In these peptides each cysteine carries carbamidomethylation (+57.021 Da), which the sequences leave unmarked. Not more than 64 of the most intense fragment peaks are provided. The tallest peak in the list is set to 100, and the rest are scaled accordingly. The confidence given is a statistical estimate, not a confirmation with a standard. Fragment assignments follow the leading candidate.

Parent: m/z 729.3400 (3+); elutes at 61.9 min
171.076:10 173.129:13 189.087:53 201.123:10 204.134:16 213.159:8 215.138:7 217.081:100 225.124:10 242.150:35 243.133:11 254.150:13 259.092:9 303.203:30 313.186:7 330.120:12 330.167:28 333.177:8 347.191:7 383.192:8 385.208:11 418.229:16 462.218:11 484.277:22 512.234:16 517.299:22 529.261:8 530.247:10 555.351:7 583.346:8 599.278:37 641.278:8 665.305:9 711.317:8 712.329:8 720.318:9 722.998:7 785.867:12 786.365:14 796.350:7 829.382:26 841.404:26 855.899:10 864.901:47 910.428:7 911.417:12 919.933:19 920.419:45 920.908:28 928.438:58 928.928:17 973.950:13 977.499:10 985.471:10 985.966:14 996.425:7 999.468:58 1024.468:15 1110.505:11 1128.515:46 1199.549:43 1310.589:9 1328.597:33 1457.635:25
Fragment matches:
204.134  y2
333.177  y3
462.218  y4
599.278  y5
841.404  y7
928.438  y8
999.468  y9
1128.515  y10
1199.549  y11
1328.597  y12
1457.635  y13
785.867  y14 2+
829.382  y15 2+
864.901  y16 2+
928.928  y17 2+
985.471  y18 2+
217.081  b2
330.167  b3
529.261  b5
910.428  y8-H2O
911.417  y8-NH3
1110.505  y10-H2O
1310.589  y12-H2O
720.318  y13-H2O 2+
855.899  y16-H2O 2+
919.933  y17-H2O 2+
920.419  y17-NH3 2+
512.234  b5-NH3
189.087  a2
173.129  internal SL-CO
201.123  internal SL
215.138  internal EL-CO
225.124  internal EL-H2O
242.150  internal LQ
243.133  internal EL
259.092  internal EE
313.186  internal LQA
786.365  y14 2+ M+1
985.966  y18 2+ M+1
Interpretation: SELQASLEEAEASLEHEEGK (high, 99%)
Modified residues: none
Chemical formula: C90H144N24O39
Monoisotopic mass: 2185.0023 Da
Bonds covered: 16 of 19
Source protein: Myosin-4 (Myh4, Q5SX39)
Organism: Mus musculus

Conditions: Taxonomy: Mus musculus. Protein cleavage by trypsin. Fragmentation: HCD; instrument: Orbitrap Fusion Lumos.